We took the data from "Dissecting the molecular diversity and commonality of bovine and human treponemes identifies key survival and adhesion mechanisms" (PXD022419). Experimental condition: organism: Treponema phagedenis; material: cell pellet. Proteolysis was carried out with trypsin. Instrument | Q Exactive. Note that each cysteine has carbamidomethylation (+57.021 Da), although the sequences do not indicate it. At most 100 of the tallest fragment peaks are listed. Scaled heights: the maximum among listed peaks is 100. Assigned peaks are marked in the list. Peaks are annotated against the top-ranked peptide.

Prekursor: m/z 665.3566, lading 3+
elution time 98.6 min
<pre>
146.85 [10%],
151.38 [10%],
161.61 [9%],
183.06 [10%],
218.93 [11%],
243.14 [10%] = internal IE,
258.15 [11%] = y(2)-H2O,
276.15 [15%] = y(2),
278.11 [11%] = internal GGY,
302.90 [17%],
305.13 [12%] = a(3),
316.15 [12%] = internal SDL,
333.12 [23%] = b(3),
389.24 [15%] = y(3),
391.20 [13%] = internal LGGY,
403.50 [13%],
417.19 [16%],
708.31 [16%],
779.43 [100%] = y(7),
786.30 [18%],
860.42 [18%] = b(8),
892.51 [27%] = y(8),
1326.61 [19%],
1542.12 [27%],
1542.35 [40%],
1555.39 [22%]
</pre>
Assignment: NSMLVSDLIELGGYLLEK, 90%
Modified residues: none | Elemental formula: C89H148N20O29S | Calculated monoisotopic mass: 1993.0442 Da | Precursor mass error: +1.9 ppm | Matched intensity: 53% | Bonds covered: 6 of 17 | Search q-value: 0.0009 | Stretches of unproven order: N1-M3, L4-L8, I9-E10, G12-L15, E17-K18